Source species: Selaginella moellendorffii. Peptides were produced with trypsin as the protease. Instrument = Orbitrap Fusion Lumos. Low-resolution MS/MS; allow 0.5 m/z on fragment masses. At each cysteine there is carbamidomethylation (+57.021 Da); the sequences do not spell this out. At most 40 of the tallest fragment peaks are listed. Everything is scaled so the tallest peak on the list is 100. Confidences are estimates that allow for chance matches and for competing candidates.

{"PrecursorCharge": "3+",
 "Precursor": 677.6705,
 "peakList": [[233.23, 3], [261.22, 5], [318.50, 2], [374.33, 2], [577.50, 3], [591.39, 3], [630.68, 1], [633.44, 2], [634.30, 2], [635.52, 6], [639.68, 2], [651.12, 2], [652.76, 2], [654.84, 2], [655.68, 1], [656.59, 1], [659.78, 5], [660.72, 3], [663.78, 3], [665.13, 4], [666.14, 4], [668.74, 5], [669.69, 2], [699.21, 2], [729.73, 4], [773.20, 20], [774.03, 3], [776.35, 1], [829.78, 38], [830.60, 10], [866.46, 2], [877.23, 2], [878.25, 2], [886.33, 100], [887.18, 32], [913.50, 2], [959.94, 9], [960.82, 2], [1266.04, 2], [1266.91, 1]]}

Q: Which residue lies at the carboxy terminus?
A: K (lysine).

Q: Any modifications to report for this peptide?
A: Nope.

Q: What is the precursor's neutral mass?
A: 2029.990 Da, obtained as 3 × (m/z − 1.00728).

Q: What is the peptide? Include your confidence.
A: LFILSYHDEFMPYLDK
Confidence in the match: 99%

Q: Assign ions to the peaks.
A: a2 = 233.23, b2 = 261.22, y5 = 635.52, y11^2 = 729.73, y12^2 = 773.20, y13^2 = 829.78, y14^2 = 886.33, y15^2 = 959.94

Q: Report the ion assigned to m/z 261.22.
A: What appears at m/z 261.22 is b2, namely the first 2 residues (LF), charge 1+.

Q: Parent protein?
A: Lipoxygenase (SELMODRAFT_446635, D8ST62), residues 416 to 431 (not unique: other genes encoding it, 2).

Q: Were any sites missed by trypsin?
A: No, none.

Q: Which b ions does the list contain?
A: b2.